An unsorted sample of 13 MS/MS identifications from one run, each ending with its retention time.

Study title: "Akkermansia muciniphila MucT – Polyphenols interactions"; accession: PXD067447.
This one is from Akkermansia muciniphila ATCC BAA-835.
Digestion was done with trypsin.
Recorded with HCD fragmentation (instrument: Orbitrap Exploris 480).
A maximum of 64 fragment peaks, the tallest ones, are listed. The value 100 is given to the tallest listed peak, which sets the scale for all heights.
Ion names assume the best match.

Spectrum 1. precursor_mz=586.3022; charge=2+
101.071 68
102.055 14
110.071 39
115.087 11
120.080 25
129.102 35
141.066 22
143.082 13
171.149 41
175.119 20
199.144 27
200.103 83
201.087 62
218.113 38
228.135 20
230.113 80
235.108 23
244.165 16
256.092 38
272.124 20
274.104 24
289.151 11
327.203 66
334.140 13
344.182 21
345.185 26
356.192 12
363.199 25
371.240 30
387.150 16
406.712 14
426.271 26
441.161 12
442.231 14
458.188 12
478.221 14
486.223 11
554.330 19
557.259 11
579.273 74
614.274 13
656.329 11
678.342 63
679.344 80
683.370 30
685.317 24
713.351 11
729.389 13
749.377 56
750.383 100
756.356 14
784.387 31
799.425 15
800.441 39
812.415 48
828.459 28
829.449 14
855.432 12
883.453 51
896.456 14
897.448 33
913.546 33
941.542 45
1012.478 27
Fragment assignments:
m/z 218.113: y2 +QA
m/z 289.151: y3 +A
m/z 199.144: b2 +VV
m/z 327.203: b3 +Q
m/z 426.271: b4 +V
m/z 554.330: b5 +Q
m/z 683.370: b6 +E
m/z 812.415: b7 +E
m/z 883.453: b8 +A
m/z 200.103: y2-H2O
m/z 201.087: y2-NH3
m/z 272.124: y3-NH3
m/z 171.149: a2
m/z 356.192: QVQ internal
m/z 387.150: QEE internal
m/z 458.188: QEEA internal
m/z 486.223: VQEE internal
m/z 101.071: Imm-Q
m/z 102.055: Imm-E
Possible sequences:
  VVQVQEEAAQA	very high
RT (min): 17.2

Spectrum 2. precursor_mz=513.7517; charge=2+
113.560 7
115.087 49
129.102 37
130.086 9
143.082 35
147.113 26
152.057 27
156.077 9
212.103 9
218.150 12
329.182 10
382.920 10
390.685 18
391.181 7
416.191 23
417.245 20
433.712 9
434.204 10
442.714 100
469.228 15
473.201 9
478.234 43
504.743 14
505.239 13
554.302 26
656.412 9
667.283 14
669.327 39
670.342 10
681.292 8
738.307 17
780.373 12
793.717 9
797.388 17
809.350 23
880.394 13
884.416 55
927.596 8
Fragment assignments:
m/z 147.113: y1 +K
m/z 218.150: y2 +A
m/z 417.245: y4 +AQ
m/z 554.302: y5 +H
m/z 669.327: y6 +D
m/z 797.388: y7 +Q
m/z 884.416: y8 +S
m/z 442.714: y8++
m/z 478.234: y9++ +A
m/z 143.082: b2 +AA
m/z 473.201: b5 +SQD
m/z 681.292: b7 +HA
m/z 809.350: b8 +Q
m/z 880.394: b9 +A
m/z 129.102: y1-H2O
m/z 130.086: y1-NH3
m/z 329.182: y3-NH3
m/z 780.373: y7-NH3
m/z 390.685: y7-NH3++
m/z 433.712: y8-H2O++
m/z 434.204: y8-NH3++
m/z 469.228: y9-H2O++
m/z 212.103: b3-H2O
m/z 115.087: a2
m/z 504.743: precursor-H2O++
m/z 505.239: precursor-NH3++
Possible sequences:
  AASQDHAQAK	very high
RT (min): 5.9

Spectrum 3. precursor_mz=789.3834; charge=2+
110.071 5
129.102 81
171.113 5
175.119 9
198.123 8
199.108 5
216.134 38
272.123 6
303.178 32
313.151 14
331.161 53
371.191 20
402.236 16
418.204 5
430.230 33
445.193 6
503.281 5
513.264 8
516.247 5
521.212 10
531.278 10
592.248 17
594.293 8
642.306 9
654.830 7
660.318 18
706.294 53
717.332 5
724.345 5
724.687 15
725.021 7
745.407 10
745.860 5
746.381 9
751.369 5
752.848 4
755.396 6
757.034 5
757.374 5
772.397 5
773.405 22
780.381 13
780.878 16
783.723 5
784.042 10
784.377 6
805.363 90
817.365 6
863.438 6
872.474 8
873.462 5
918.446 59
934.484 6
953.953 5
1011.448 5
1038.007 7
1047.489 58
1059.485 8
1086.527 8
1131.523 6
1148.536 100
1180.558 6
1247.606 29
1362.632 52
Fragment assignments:
m/z 175.119: y1 +R
m/z 303.178: y3 +AG
m/z 418.204: y4 +D
m/z 521.212: y5 +C
m/z 592.248: y6 +A
m/z 706.294: y7 +N
m/z 805.363: y8 +V
m/z 918.446: y9 +I
m/z 1047.489: y10 +E
m/z 1148.536: y11 +T
m/z 1247.606: y12 +V
m/z 1362.632: y13 +D
m/z 745.860: y14++ +K
m/z 216.134: b2 +SK
m/z 331.161: b3 +D
m/z 430.230: b4 +V
m/z 531.278: b5 +T
m/z 660.318: b6 +E
m/z 773.405: b7 +I
m/z 872.474: b8 +V
m/z 198.123: b2-H2O
m/z 199.108: b2-NH3
m/z 313.151: b3-H2O
m/z 513.264: b5-H2O
m/z 642.306: b6-H2O
m/z 755.396: b7-H2O
m/z 402.236: a4
m/z 503.281: a5
m/z 745.407: a7
m/z 780.381: precursor-H2O++
m/z 780.878: precursor-NH3++
m/z 445.193: DVTE internal
Possible sequences:
  SKDVTEIVNACDAGR	very high
RT (min): 24.2

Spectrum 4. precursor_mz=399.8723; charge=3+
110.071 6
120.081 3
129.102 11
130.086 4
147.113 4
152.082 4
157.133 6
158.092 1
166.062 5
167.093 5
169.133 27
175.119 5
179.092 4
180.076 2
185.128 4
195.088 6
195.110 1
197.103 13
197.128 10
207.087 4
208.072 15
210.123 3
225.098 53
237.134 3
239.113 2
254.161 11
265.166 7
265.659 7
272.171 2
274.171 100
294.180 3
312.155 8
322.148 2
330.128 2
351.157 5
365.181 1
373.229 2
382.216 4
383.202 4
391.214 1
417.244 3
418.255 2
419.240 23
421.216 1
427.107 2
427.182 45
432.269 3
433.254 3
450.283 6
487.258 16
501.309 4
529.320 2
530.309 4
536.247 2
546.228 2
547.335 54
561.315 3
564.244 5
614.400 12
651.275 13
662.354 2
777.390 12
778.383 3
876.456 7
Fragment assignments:
m/z 147.113: y1 +K
m/z 294.180: y2 +F
m/z 450.283: y3 +R
m/z 547.335: y4 +P
m/z 274.171: y4++
m/z 777.390: y6 +DD
m/z 876.456: y7 +V
m/z 487.258: y8++ +P
m/z 225.098: b2 +SH
m/z 322.148: b3 +P
m/z 421.216: b4 +V
m/z 536.247: b5 +D
m/z 651.275: b6 +D
m/z 129.102: y1-H2O
m/z 130.086: y1-NH3
m/z 432.269: y3-H2O
m/z 433.254: y3-NH3
m/z 529.320: y4-H2O
m/z 530.309: y4-NH3
m/z 265.659: y4-NH3++
m/z 207.087: b2-H2O
m/z 197.103: a2
m/z 169.133: PV-CO internal
m/z 197.128: PV internal
m/z 254.161: PR internal
m/z 312.155: PVD internal
m/z 330.128: VDD internal
m/z 427.182: PVDD internal
m/z 110.071: Imm-H
m/z 120.081: Imm-F
Possible sequences:
  SHPVDDPRFK	very high
RT (min): 9.2

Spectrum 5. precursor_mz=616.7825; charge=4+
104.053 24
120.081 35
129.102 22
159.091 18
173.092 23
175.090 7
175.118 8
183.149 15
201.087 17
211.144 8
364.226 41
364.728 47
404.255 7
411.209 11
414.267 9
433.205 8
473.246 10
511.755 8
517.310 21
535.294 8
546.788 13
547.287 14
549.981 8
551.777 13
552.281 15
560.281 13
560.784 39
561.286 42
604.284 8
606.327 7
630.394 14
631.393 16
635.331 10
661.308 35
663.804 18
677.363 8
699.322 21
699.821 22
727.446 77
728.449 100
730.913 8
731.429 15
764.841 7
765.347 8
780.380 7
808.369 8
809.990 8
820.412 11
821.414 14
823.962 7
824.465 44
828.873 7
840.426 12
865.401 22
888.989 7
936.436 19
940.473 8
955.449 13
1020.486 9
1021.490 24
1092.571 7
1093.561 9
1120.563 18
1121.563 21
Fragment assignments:
m/z 404.255: y3 +KEK
m/z 535.294: y4 +M
m/z 606.327: y5 +A
m/z 677.363: y6 +A
m/z 840.426: y7 +Y
m/z 955.449: y8 +D
m/z 663.804: y12++
m/z 699.322: y13++ +A
m/z 764.841: y14++ +M
m/z 828.873: y16++ +GA
m/z 473.246: b4
m/z 604.284: b5 +M
m/z 661.308: b6 +G
m/z 808.369: b7 +F
m/z 865.401: b8 +G
m/z 433.205: b8++
m/z 936.436: b9 +A
m/z 129.102: y1-H2O
m/z 780.380: a7
m/z 104.053: Imm-M
m/z 120.081: Imm-F
m/z 699.821: y13++ isotope
m/z 765.347: y14++ isotope
Possible sequences:
  RQSTMGFGAMAADNADYAAMKEK	very high
Probable co-eluting peptide: AEWYREGKVPLQTLR (3+, m/z 616.01): y1 175.118, b2 201.087, y4 517.310, y5 630.394, y6 727.446, b8 1020.486
RT (min): 25.2

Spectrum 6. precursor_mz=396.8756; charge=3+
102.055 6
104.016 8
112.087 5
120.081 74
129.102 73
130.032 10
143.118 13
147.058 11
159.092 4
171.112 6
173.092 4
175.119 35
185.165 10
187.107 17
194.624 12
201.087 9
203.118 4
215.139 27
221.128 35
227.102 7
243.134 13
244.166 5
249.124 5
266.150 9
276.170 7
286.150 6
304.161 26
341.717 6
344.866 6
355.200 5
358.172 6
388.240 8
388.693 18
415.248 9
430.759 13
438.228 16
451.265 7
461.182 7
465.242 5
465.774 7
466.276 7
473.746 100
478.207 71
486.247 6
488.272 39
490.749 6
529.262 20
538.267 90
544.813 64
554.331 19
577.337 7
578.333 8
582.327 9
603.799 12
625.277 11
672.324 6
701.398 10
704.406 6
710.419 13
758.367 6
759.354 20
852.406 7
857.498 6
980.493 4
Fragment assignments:
m/z 175.119: y1 +R
m/z 388.240: y3 +GR
m/z 194.624: y3++
m/z 388.693: y6++ +SWD
m/z 438.228: y7++ +V
m/z 473.746: y8++ +A
m/z 538.267: y9++ +E
m/z 243.134: b2 +IE
m/z 486.247: y4-NH3
m/z 672.324: y5-NH3
m/z 758.367: y6-H2O
m/z 759.354: y6-NH3
m/z 529.262: y9-H2O++
m/z 215.139: a2
m/z 102.055: Imm-E
m/z 112.087: Imm-R-NH3
m/z 159.092: Imm-W
Possible sequences:
  IEAVSWDGRR	very high
RT (min): 18.7

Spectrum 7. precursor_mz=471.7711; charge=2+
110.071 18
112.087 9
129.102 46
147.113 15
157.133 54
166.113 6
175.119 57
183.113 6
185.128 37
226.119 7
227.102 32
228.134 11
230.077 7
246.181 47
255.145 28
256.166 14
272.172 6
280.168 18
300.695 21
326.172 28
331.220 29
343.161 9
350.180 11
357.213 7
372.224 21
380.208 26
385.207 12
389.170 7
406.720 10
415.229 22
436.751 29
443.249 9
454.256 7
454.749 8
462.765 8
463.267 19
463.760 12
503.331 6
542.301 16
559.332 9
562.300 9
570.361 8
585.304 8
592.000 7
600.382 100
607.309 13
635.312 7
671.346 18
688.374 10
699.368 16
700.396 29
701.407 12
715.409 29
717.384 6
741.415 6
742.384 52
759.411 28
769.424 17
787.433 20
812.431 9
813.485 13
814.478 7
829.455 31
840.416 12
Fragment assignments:
m/z 175.119: y1 +R
m/z 503.331: y4 +SKI
m/z 600.382: y5 +P
m/z 300.695: y5++
m/z 715.409: y6 +D
m/z 829.455: y7 +N
m/z 415.229: y7++
m/z 228.134: b2 +IN
m/z 343.161: b3 +D
m/z 812.431: y7-NH3
m/z 406.720: y7-NH3++
m/z 462.765: precursor-H2O++
m/z 112.087: Imm-R-NH3
Possible sequences:
  INDPSKIR	very high
Probable co-eluting peptide: ALAEVERR (2+, m/z 472.27): b2 185.128, b3 256.166, y2 331.220, b4 385.207, y4 559.332, y5 688.374, y6 759.411, b7 769.424
RT (min): 9.1

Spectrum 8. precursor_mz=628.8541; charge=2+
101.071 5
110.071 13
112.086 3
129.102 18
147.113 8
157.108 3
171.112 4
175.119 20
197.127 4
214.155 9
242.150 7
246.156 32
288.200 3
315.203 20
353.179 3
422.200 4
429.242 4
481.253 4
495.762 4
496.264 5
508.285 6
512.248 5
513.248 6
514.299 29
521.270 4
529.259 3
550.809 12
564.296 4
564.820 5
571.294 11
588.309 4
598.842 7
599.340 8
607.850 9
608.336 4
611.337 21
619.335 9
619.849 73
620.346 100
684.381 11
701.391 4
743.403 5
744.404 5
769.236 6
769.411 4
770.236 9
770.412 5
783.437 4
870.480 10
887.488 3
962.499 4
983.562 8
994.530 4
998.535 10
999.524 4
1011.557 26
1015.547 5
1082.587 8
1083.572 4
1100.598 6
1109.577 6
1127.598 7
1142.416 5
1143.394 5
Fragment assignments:
m/z 175.119: y1 +R
m/z 246.156: y2 +A
m/z 887.488: y8
m/z 1015.547: y9 +Q
m/z 508.285: y9++
m/z 564.820: y10++ +L
m/z 242.150: b2 +QL
m/z 1011.557: b9
m/z 1082.587: b10 +A
m/z 157.108: y1-H2O
m/z 571.294: y5-NH3
m/z 684.381: y6-NH3
m/z 783.437: y7-NH3
m/z 870.480: y8-NH3
m/z 998.535: y9-NH3
m/z 353.179: b3-NH3
m/z 994.530: b9-NH3
m/z 101.071: a1
m/z 214.155: a2
m/z 983.562: a9
m/z 619.849: precursor-H2O++
m/z 620.346: precursor-NH3++
m/z 171.112: IG internal
m/z 112.086: Imm-R-NH3
Possible sequences:
  QLQSVIGREAR	high
RT (min): 14.4

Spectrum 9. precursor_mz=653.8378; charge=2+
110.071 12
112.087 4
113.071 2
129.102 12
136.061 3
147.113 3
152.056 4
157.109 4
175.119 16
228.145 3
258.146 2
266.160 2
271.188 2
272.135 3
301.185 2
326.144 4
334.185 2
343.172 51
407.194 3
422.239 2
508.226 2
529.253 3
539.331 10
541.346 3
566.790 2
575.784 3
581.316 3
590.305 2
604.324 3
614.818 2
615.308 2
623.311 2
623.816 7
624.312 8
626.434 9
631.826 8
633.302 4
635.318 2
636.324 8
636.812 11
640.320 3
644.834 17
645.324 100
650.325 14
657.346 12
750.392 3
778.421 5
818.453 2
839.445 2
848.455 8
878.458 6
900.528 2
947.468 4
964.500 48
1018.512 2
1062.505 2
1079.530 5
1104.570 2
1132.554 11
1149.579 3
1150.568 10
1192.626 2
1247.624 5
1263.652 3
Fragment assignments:
m/z 175.119: y1 +R
m/z 650.325: y5
m/z 778.421: y6 +K
m/z 964.500: y7 +W
m/z 1079.530: y8 +D
m/z 1150.568: y9 +A
m/z 575.784: y9++
m/z 228.145: b2 +RA
m/z 343.172: b3 +D
m/z 529.253: b4 +W
m/z 657.346: b5 +K
m/z 1018.512: b8 +PTY
m/z 1132.554: b9 +N
m/z 157.109: y1-H2O
m/z 272.135: y2-NH3
m/z 633.302: y5-NH3
m/z 947.468: y7-NH3
m/z 1062.505: y8-NH3
m/z 326.144: b3-NH3
m/z 640.320: b5-NH3
m/z 644.834: precursor-H2O++
m/z 645.324: precursor-NH3++
m/z 112.087: Imm-R-NH3
Possible sequences:
  RADWKPTYNR	very high
RT (min): 11.4

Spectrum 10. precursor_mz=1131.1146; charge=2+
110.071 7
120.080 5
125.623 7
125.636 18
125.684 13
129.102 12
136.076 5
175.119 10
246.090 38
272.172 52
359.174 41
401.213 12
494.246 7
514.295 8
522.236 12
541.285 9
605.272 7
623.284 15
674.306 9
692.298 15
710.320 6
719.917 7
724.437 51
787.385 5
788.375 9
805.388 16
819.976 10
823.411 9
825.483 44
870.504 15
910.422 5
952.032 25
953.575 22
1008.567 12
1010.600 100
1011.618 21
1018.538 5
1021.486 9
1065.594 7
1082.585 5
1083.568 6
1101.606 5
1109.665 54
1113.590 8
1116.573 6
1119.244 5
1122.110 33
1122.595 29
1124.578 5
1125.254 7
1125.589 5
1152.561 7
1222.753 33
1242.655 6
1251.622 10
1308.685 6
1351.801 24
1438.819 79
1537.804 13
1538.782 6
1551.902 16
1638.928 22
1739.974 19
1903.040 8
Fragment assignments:
m/z 175.119: y1 +R
m/z 272.172: y2 +P
m/z 401.213: y3 +E
m/z 514.295: y4 +L
m/z 724.437: y6 +PL
m/z 825.483: y7 +T
m/z 953.575: y8 +K
m/z 1010.600: y9 +G
m/z 1109.665: y10 +V
m/z 1222.753: y11 +L
m/z 1351.801: y12 +E
m/z 1438.819: y13 +S
m/z 719.917: y13++
m/z 1551.902: y14 +I
m/z 1638.928: y15 +S
m/z 819.976: y15++
m/z 1739.974: y16 +T
m/z 870.504: y16++
m/z 1903.040: y17 +Y
m/z 952.032: y17++
m/z 1008.567: y18++ +I
m/z 1065.594: y19++ +N
m/z 246.090: b2 +MN
m/z 359.174: b3 +I
m/z 522.236: b4 +Y
m/z 623.284: b5 +T
m/z 710.320: b6 +S
m/z 823.411: b7 +I
m/z 910.422: b8 +S
m/z 1152.561: b10 +EL
m/z 1251.622: b11 +V
m/z 1537.804: b14 +GKT
m/z 605.272: b5-H2O
m/z 692.298: b6-H2O
m/z 805.388: b7-H2O
m/z 494.246: a4
m/z 1122.110: precursor-H2O++
m/z 1122.595: precursor-NH3++
m/z 136.076: Imm-Y
Possible sequences:
  MNIYTSISELVGKTPLLEPR	very high
RT (min): 50.5

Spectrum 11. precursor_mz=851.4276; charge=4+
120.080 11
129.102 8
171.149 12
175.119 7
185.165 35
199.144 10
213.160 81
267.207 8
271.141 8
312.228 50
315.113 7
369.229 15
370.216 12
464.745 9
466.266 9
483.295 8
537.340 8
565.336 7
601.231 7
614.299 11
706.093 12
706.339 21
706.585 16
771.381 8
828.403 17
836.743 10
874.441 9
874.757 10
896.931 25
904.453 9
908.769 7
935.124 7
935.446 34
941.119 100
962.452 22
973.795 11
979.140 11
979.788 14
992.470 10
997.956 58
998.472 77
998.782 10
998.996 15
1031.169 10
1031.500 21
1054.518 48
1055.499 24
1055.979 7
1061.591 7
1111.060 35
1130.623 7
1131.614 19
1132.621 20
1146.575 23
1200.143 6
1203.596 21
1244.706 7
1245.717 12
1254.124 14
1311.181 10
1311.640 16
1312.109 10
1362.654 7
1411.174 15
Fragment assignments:
m/z 175.119: y1 +R
m/z 464.745: y7++
m/z 614.299: y10++ +PSD
m/z 771.381: y14++
m/z 828.403: y15++ +N
m/z 896.931: y16++ +H
m/z 962.452: y17++ +M
m/z 1054.518: y19++ +IA
m/z 1111.060: y20++ +L
m/z 1146.575: y21++ +A
m/z 1203.596: y22++ +N
m/z 1254.124: y23++ +T
m/z 1362.654: y25++ +CN
m/z 908.769: y25+++
m/z 1411.174: y26++ +P
m/z 941.119: y26+++
m/z 979.140: y27+++ +N
m/z 1031.169: y29+++ +VG
m/z 213.160: b2 +VL
m/z 312.228: b3 +V
m/z 874.441: b17++
m/z 565.336: b6-NH3
m/z 185.165: a2
m/z 171.149: VV-CO internal
m/z 199.144: VV internal
m/z 271.141: VGN internal
m/z 315.113: NPC internal
m/z 120.080: Imm-F
m/z 1031.500: y29+++ isotope
Possible sequences:
  VLVVGNPCNTNALIAMHNASGVPSDRFFAMTR	very high
RT (min): 38.2

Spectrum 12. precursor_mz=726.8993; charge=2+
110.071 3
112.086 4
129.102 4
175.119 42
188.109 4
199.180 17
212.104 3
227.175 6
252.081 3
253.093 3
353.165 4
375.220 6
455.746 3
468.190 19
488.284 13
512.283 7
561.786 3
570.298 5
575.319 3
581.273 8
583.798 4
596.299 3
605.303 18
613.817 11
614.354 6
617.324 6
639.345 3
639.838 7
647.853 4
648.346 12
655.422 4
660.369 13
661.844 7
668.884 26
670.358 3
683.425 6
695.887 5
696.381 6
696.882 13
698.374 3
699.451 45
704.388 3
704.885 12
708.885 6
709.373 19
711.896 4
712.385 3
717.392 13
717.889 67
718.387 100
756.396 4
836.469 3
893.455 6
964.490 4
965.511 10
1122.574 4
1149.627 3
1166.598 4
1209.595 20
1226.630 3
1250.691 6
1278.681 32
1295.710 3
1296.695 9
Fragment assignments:
m/z 175.119: y1 +R
m/z 488.284: y4 +LAE
m/z 617.324: y5 +E
m/z 455.746: y7++ +HR
m/z 570.298: y10++ +GTA
m/z 1226.630: y11 +S
m/z 613.817: y11++
m/z 670.358: y12++ +I
m/z 227.175: b2 +II
m/z 836.469: b8
m/z 965.511: b9 +E
m/z 1149.627: b11 +LA
m/z 575.319: b11++
m/z 1278.681: b12 +E
m/z 639.838: b12++
m/z 756.396: y6-NH3
m/z 893.455: y7-NH3
m/z 964.490: y8-NH3
m/z 1122.574: y10-NH3
m/z 561.786: y10-NH3++
m/z 1209.595: y11-NH3
m/z 605.303: y11-NH3++
m/z 661.844: y12-NH3++
m/z 199.180: a2
m/z 1250.691: a12
m/z 717.889: precursor-H2O++
m/z 718.387: precursor-NH3++
m/z 110.071: Imm-H
m/z 112.086: Imm-R-NH3
Possible sequences:
  IISGTAHRELAER	very high
RT (min): 9.9

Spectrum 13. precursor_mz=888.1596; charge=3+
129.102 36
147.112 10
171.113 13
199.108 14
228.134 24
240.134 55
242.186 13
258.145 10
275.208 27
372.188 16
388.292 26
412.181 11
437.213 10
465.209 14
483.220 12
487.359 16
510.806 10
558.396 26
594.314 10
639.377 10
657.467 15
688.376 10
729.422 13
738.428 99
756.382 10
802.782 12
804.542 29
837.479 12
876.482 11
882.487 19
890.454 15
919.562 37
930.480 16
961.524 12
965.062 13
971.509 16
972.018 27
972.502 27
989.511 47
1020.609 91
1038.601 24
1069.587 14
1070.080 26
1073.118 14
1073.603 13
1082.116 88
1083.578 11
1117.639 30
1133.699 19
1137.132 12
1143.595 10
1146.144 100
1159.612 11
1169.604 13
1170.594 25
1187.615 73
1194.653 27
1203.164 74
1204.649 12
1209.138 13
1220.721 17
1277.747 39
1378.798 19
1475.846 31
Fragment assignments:
m/z 147.112: y1 +K
m/z 275.208: y2 +K
m/z 388.292: y3 +L
m/z 487.359: y4 +V
m/z 558.396: y5 +A
m/z 657.467: y6 +V
m/z 804.542: y7 +F
m/z 919.562: y8 +D
m/z 1020.609: y9 +T
m/z 510.806: y9++
m/z 1133.699: y10 +L
m/z 1220.721: y11 +S
m/z 1277.747: y12 +G
m/z 639.377: y12++
m/z 1378.798: y13 +T
m/z 1475.846: y14 +P
m/z 738.428: y14++
m/z 837.479: y16++ +PT
m/z 965.062: y18++ +RV
m/z 1038.601: y19++ +F
m/z 1082.116: y20++ +S
m/z 1117.639: y21++ +A
m/z 1146.144: y22++ +G
m/z 1203.164: y23++ +N
m/z 258.145: b3 +GSL
m/z 372.188: b4 +N
m/z 890.454: b9
m/z 989.511: b10 +V
m/z 1187.615: b12 +PT
m/z 594.314: b12++
m/z 129.102: y1-H2O
m/z 729.422: y14-H2O++
m/z 1073.118: y20-H2O++
m/z 1073.603: y20-NH3++
m/z 1137.132: y22-H2O++
m/z 240.134: b3-H2O
m/z 412.181: b5-NH3
m/z 483.220: b6-NH3
m/z 437.213: b9-NH3++
m/z 971.509: b10-H2O
m/z 972.502: b10-NH3
m/z 1169.604: b12-H2O
m/z 1170.594: b12-NH3
m/z 756.382: b16-H2O++
m/z 961.524: a10
m/z 882.487: precursor-NH3+++
m/z 171.113: VA internal
m/z 199.108: PT internal
m/z 228.134: LN internal
m/z 242.186: LK internal
Possible sequences:
  GSLNGASFRVPTPTGSLTDFVAVLKK	very high
RT (min): 40.5